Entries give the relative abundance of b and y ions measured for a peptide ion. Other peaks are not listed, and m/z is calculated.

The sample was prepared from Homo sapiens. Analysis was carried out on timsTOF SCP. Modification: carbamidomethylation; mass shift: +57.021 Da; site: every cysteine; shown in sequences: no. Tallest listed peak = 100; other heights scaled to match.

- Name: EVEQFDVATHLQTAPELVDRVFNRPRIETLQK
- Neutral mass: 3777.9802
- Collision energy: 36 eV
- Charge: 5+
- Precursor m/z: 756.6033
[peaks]
229.118 [100] "b2+"
358.161 [35] "b3+"
486.219 [12] "b4+"
489.303 [55] "y4+"
633.288 [34] "b5+"
748.315 [64] "b6+"
847.383 [41] "b7+"

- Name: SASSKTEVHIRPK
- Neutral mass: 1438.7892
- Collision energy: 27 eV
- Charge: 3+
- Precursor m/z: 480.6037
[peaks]
325.708 [71] "y5++"
375.243 [70] "y6++"
400.267 [42] "y3+"
461.235 [36] "b5+"
490.288 [70] "y8++"
513.351 [33] "y4+"
554.335 [68] "y9++"
597.851 [56] "y10++"
641.367 [100] "y11++"
650.410 [81] "y5+"
676.886 [78] "y12++"
691.326 [41] "b7+"
749.478 [46] "y6+"
790.394 [22] "b8+"
979.568 [30] "y8+"

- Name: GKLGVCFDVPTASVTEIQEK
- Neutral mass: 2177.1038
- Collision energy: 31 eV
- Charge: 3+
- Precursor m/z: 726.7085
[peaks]
404.214 [38] "y3+"
467.248 [26] "y8++"
502.767 [68] "y9++"
537.276 [93] "b10++"
601.817 [72] "y11++"
646.341 [51] "y5+"
747.388 [100] "y6+"
762.397 [60] "b7+"
846.457 [51] "y7+"
933.489 [51] "y8+"
976.492 [32] "b9+"
997.001 [88] "y18++"
1004.526 [59] "y9+"
1174.593 [44] "b11+"

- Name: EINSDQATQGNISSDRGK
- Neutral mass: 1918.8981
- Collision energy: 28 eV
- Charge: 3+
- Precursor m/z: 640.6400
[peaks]
243.134 [37] "b2+"
281.651 [93] "y5++"
357.177 [68] "b3+"
360.235 [61] "y3+"
475.262 [58] "y4+"
581.794 [100] "y11++"
617.313 [52] "y12++"
649.326 [42] "y6+"
681.342 [58] "y13++"
738.856 [49] "y14++"
758.332 [39] "b7+"
782.372 [84] "y15++"
839.393 [69] "y16++"
895.935 [49] "y17++"
1162.581 [17] "y11+"

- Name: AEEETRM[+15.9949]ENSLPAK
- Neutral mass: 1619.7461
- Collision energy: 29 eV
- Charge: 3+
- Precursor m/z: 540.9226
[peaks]
315.203 [100] "y3+"
330.130 [78] "b3+"
428.287 [41] "y4+"
515.319 [87] "y5+"
531.274 [97] "y9++"
581.798 [63] "y10++"
629.362 [63] "y6+"
646.319 [85] "y11++"
710.840 [80] "y12++"
716.321 [49] "b6+"
775.362 [77] "y13++"
905.440 [42] "y8+"

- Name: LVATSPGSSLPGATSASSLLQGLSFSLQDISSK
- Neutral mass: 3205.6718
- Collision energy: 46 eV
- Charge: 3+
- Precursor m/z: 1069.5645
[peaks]
472.277 [39] "b5+"
677.346 [46] "y6+"
790.430 [9] "y7+"
800.415 [46] "b9+"
818.451 [75] "y15++"
877.463 [15] "y8+"
913.499 [56] "b10+"
1024.531 [52] "y9+"
1035.042 [100] "y20++"
1111.563 [43] "y10+"
1224.647 [32] "y11+"
1411.724 [36] "y29++"

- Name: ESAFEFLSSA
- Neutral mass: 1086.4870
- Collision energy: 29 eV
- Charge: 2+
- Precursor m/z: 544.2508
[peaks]
264.119 [100] "y3+"
288.119 [75] "b3+"
377.203 [53] "y4+"
435.187 [83] "b4+"
524.271 [61] "y5+"
564.230 [74] "b5+"
653.314 [57] "y6+"
711.298 [66] "b6+"
800.383 [55] "y7+"
824.383 [68] "b7+"
871.420 [60] "y8+"

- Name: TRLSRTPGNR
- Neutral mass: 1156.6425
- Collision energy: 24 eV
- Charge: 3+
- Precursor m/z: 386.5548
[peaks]
307.690 [74] "b5++"
346.183 [85] "y3+"
358.214 [100] "b6++"
371.240 [75] "b3+"
394.212 [74] "y7++"
443.236 [82] "y4+"
450.754 [99] "y8++"
492.273 [98] "b9++"
900.501 [67] "y8+"

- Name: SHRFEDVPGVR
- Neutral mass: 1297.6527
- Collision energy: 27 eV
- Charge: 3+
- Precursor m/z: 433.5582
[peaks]
331.209 [37] "y3+"
386.672 [100] "b6++"
428.262 [97] "y4+"
537.788 [85] "y9++"
642.357 [27] "y6+"
772.337 [42] "b6+"

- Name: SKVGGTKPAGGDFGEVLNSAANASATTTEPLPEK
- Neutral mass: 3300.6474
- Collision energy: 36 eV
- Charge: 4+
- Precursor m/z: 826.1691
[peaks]
315.203 [67] "b3+"
372.224 [66] "b4+"
373.208 [57] "y3+"
486.292 [100] "y4+"
583.345 [87] "y5+"
587.304 [65] "y11++"
630.323 [31] "b14++"
658.388 [54] "b7+"
679.844 [51] "y13++"
694.844 [74] "b15++"
712.388 [66] "y6+"
715.362 [81] "y14++"
744.378 [79] "b16++"
800.920 [49] "b17++"
813.435 [23] "y7+"
857.942 [60] "b18++"
901.458 [79] "b19++"
914.483 [30] "y8+"
936.976 [26] "b20++"
972.495 [69] "b21++"
1015.531 [43] "y9+"
1029.516 [51] "b22++"
1086.568 [30] "y10+"
1173.600 [90] "y11+"
1244.637 [49] "y12+"

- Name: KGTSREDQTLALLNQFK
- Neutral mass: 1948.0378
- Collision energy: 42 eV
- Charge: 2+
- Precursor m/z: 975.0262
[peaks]
422.240 [100] "y3+"
536.283 [54] "y4+"
649.367 [69] "y5+"
774.374 [51] "b7+"
833.488 [9] "y7+"

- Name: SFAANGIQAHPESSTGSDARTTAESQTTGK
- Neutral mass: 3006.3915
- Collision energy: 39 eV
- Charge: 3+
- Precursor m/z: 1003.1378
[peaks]
625.820 [100] "y12++"
661.330 [46] "b7+"
789.389 [72] "b8+"
860.426 [54] "b9+"
1174.042 [65] "y23++"
1230.583 [80] "y24++"